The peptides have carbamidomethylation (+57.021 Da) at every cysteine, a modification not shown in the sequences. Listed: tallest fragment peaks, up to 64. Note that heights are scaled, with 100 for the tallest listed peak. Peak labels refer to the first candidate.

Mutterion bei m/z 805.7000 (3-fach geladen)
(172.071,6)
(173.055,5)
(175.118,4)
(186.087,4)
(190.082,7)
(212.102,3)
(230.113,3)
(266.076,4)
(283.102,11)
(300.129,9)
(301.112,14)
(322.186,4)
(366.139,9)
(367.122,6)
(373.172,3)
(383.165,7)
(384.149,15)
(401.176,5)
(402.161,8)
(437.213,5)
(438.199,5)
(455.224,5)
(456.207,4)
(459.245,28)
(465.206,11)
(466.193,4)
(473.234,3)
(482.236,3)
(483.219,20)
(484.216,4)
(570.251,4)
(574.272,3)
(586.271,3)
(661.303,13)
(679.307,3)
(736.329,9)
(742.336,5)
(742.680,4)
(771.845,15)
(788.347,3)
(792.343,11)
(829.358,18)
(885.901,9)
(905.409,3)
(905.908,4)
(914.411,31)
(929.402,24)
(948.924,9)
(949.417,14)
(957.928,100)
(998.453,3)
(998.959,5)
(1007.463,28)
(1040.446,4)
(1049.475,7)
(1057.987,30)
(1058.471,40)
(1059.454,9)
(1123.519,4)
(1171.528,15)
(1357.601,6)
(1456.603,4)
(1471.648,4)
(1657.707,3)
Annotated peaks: y1 +R (175.118) | y2 +F (322.186) | y3 +H (459.245) | y4 +D (574.272) | y5 +S (661.303) | y6 +M (792.343) | y7 +H (929.402) | y7^2 (465.206) | y9 +LE (1171.528) | y9^2 (586.271) | y10 +W (1357.601) | y10^2 (679.307) | y11 +N (1471.648) | y11^2 (736.329) | y12^2 +A (771.845) | y13 +D (1657.707) | y13^2 (829.358) | y14^2 +L (885.901) | y15^2 +G (914.411) | y16^2 +S (957.928) | y17^2 +V (1007.463) | y18^2 +T (1057.987) | b2 +NG (172.071) | b3 +Q (300.129) | b4 +T (401.176) | y15-H2O^2 (905.409) | y16-H2O^2 (948.924) | y16-NH3^2 (949.417) | y17-H2O^2 (998.453) | y18-NH3^2 (1049.475) | b3-NH3 (283.102) | b4-H2O (383.165) | b4-NH3 (384.149) | b5-H2O (482.236) | b5-NH3 (483.219) | b6-NH3 (570.251) | GQ internal (186.087) | QT-H2O internal (212.102) | QT internal (230.113) | DAN internal (301.112) | SGLD internal (373.172) | y15-H2O^2 M+1 (905.908) | y17-H2O^2 M+1 (998.959)
Best match: NGQTVSGLDANWLEHMSDHFR via the M+1 peak (high)
Mods: none
Calculated monoisotopic mass: 2413.0869 Da
Share of listed intensity explained: 79%
Bonds covered: 18 of 20
Source protein: Raftlin (RFTN1, Q14699)
Organism: Homo sapiens

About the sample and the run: The material is from Homo sapiens. The enzyme used for digestion was trypsin. The technique used to fragment the peptides was HCD.